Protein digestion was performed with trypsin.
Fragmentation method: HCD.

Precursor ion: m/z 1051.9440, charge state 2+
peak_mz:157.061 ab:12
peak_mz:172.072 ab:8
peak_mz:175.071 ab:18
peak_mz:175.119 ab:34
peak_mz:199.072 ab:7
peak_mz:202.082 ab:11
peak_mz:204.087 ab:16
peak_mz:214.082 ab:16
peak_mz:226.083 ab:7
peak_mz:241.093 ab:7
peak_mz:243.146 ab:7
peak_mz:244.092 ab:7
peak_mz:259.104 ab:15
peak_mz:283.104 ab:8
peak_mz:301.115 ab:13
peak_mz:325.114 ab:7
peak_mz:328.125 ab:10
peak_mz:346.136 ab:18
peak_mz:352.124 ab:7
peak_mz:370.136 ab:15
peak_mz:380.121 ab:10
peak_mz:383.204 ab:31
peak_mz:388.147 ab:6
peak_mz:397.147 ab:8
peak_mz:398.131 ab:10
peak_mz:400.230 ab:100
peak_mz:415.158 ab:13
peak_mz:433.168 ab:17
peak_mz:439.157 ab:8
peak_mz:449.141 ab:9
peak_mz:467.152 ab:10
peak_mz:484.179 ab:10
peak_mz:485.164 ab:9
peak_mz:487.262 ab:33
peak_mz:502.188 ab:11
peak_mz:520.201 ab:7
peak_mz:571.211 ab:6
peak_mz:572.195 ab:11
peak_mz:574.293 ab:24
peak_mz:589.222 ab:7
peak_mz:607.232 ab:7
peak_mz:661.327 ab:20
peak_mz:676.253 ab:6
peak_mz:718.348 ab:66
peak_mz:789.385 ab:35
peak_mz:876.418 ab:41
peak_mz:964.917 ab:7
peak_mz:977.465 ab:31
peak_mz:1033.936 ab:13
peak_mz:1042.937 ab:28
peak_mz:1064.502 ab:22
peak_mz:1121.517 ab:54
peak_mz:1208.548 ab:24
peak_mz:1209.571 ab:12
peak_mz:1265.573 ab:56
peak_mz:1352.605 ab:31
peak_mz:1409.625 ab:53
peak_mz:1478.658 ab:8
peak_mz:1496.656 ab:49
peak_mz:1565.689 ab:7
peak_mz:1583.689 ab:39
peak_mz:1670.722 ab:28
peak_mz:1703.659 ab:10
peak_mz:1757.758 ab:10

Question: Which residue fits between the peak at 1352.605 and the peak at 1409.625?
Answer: Difference 57.020, in line with glycine (G) (residue mass 57.021).

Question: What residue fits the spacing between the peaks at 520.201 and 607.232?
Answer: Between the peaks lies a gap of 87.031, matching serine (S), for which the residue mass is 87.032.

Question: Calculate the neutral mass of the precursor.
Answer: 2101.873 Da, i.e. (m/z − 1.00728) × 2.

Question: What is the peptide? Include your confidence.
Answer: {"SSGNSSSSGSGSGSTSAGSSSPGAR": "99%"}

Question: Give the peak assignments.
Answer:
- b2-H2O+, 157.061
- internal GN, 172.072
- b2+, 175.071
- y1+, 175.119
- internal NS, 202.082
- b3-H2O+, 214.082
- internal SGN-H2O, 241.093
- internal SGN, 259.104
- b4-H2O+, 328.125
- b4+, 346.136
- y4-NH3+, 383.204
- y4+, 400.230
- b5-H2O+, 415.158
- b5+, 433.168
- y5+, 487.262
- b6-H2O+, 502.188
- b6+, 520.201
- y6+, 574.293
- b7-H2O+, 589.222
- b7+, 607.232
- y7+, 661.327
- b8-H2O+, 676.253
- y8+, 718.348
- y9+, 789.385
- y10+, 876.418
- y23++, 964.917
- y11+, 977.465
- prec-H2O++, 1042.937
- y12+, 1064.502
- y13+, 1121.517
- y14+, 1208.548
- y15+, 1265.573
- y16+, 1352.605
- y17+, 1409.625
- y18-H2O+, 1478.658
- y18+, 1496.656
- y19-H2O+, 1565.689
- y19+, 1583.689
- y20+, 1670.722
- b21+, 1703.659
- y21+, 1757.758